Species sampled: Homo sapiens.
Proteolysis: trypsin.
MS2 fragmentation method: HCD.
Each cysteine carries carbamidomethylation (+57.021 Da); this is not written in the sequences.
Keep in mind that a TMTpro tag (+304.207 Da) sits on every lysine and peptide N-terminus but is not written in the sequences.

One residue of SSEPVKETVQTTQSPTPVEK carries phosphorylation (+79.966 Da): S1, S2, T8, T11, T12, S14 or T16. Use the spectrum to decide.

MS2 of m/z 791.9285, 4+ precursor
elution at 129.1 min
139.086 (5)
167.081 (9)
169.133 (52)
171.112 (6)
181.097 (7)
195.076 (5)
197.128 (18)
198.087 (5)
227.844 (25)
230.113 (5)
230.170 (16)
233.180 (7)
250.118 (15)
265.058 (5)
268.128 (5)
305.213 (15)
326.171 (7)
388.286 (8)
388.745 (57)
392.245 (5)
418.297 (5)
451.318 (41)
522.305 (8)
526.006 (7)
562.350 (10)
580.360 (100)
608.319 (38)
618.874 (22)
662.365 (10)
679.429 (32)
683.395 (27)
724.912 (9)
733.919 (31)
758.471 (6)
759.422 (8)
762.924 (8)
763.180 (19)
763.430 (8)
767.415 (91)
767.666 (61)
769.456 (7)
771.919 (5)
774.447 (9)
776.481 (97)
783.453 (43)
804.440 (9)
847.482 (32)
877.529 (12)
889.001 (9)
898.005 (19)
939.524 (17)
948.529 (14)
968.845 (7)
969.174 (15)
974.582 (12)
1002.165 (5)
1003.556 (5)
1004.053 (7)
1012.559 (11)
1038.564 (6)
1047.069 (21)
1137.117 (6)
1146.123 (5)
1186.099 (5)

Modification at S14 explains b12++ at 948.529 and b13++ at 1012.559; modification at T12 does not. The ion evidence from y5 at 877.529 and y6 at 974.582 matches a modified S14 and not a modification on T16. S14 accounts for b11++ at 898.005, b12++ at 948.529 and b13++ at 1012.559, which T11 cannot do. The modification resides on S14; written in full, SSEPVKETVQTTQS[Phospho]PTPVEK.

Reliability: 98%
Explained peaks:
- 451.318: y1
- 580.360: y2
- 679.429: y3
- 776.481: y4
- 388.745: y4++
- 877.529: y5
- 974.582: y6
- 392.245: b1
- 608.319: b3
- 804.440: b5
- 618.874: b6++
- 683.395: b7++
- 733.919: b8++
- 783.453: b9++
- 847.482: b10++
- 898.005: b11++
- 948.529: b12++
- 1012.559: b13++
- 562.350: y2-H2O
- 758.471: y4-H2O
- 522.305: y7-H3PO4++
- 724.912: b8-H2O++
- 774.447: b9-H2O++
- 889.001: b11-H2O++
- 939.524: b12-H2O++
- 1003.556: b13-H2O++
- 1004.053: b13-NH3++
- 1047.069: b14-H3PO4++
- 1146.123: b16-H3PO4++
- 1186.099: b16-H2O++
- 169.133: PV-CO internal
- 197.128: PV internal
- 230.113: QT internal
- 265.058: S[Phospho]P internal
- 326.171: EPV internal
- 305.213: intact tag